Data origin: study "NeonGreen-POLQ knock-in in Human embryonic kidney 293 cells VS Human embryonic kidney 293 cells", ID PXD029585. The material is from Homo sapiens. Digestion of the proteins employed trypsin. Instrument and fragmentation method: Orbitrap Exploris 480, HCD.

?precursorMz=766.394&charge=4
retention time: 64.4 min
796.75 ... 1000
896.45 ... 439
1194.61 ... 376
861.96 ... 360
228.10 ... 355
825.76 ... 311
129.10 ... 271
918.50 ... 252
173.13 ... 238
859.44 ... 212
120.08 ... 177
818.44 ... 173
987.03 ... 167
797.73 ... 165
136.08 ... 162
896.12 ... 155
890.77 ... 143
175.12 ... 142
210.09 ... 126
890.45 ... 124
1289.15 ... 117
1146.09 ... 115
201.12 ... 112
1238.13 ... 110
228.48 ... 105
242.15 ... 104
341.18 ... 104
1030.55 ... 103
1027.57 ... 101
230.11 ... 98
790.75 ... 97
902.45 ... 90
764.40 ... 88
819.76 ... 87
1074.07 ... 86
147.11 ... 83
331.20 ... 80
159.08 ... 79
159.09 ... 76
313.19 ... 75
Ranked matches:
1. ASSLQTSPGSSSHLSPRPPLGSSLSPWWR, probability 90%
Intensity explained: 64%
Protein match: Lysine-specific demethylase 2B (KDM2B, Q8NHM5)
Position in protein: 818-846
Organism: Homo sapiens
Residues the ladder does not order: A1-S2, S3-Q5, G9-S10, P16-W28
Labelled peaks:
796.75 ... 1000 "y22^3"
896.45 ... 439 "unknown"
1194.61 ... 376 "y22^2"
861.96 ... 360 "y15^2"
228.10 ... 355 "b3-H2O"
825.76 ... 311 "y23^3"
129.10 ... 271 "unknown"
918.50 ... 252 "y16^2"
173.13 ... 238 "internal-SL-CO"
859.44 ... 212 "y24^3"
120.08 ... 177 "unknown"
818.44 ... 173 "y14^2"
987.03 ... 167 "y17^2"
797.73 ... 165 "unknown"
136.08 ... 162 "unknown"
896.12 ... 155 "unknown"
890.77 ... 143 "unknown"
175.12 ... 142 "y1"
210.09 ... 126 "unknown"
890.45 ... 124 "unknown"
1289.15 ... 117 "unknown"
1146.09 ... 115 "y21^2"
201.12 ... 112 "internal-SL"
1238.13 ... 110 "y23^2"
228.48 ... 105 "unknown"
242.15 ... 104 "internal-LQ"
341.18 ... 104 "b4-H2O"
1030.55 ... 103 "y18^2"
1027.57 ... 101 "unknown"
230.11 ... 98 "internal-QT"
790.75 ... 97 "unknown"
902.45 ... 90 "unknown"
764.40 ... 88 "y21^3"
819.76 ... 87 "unknown"
1074.07 ... 86 "y19^2"
147.11 ... 83 "unknown"
331.20 ... 80 "unknown"
159.08 ... 79 "b2"
159.09 ... 76 "Imm-W"
313.19 ... 75 "unknown"